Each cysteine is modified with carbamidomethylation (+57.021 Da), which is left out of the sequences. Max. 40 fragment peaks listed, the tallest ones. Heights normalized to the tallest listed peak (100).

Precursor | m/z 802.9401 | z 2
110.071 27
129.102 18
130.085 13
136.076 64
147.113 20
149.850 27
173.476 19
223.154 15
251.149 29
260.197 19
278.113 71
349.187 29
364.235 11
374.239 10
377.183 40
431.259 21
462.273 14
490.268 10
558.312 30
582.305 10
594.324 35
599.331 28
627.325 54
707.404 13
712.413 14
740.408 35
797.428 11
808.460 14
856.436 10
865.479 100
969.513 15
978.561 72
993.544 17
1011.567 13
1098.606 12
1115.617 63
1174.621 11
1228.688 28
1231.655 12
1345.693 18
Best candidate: GGYVLHIGTIYGNLK (0.99)
Formula: C75H117N19O20
Calculated monoisotopic mass: 1603.8722 Da
Share of listed intensity explained: 92%
Backbone bonds with an ion: 12 of 14
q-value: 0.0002
Organism: Mus musculus
Observed mass: 1603.866 Da
Residues whose order the peaks leave open: G1-Y3
What each peak is:
110.071 27 Imm-H
129.102 18 y1-H2O+
130.085 13 y1-NH3+
136.076 64 Imm-Y
147.113 20 y1+
149.850 27 ?
173.476 19 ?
223.154 15 int. LH-CO
251.149 29 int. LH
260.197 19 y2+
278.113 71 b3+
349.187 29 a4+
364.235 11 int. LHI
374.239 10 y3+
377.183 40 b4+
431.259 21 y4+
462.273 14 a5+
490.268 10 b5+
558.312 30 y10++
582.305 10 ?
594.324 35 y5+
599.331 28 a6+
627.325 54 b6+
707.404 13 y6+
712.413 14 a7+
740.408 35 b7+
797.428 11 b8+
808.460 14 y7+
856.436 10 ?
865.479 100 y8+
969.513 15 ?
978.561 72 y9+
993.544 17 b10-H2O+
1011.567 13 b10+
1098.606 12 y10-NH3+
1115.617 63 y10+
1174.621 11 b11+
1228.688 28 y11+
1231.655 12 b12+
1345.693 18 b13+

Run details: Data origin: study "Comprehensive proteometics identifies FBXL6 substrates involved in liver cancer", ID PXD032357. The sample analysed here came from Mus musculus. The sample: material: liver tissue; health: tumour-adjacent tissue. Digested with trypsin. Acquisition: HCD on Orbitrap Fusion.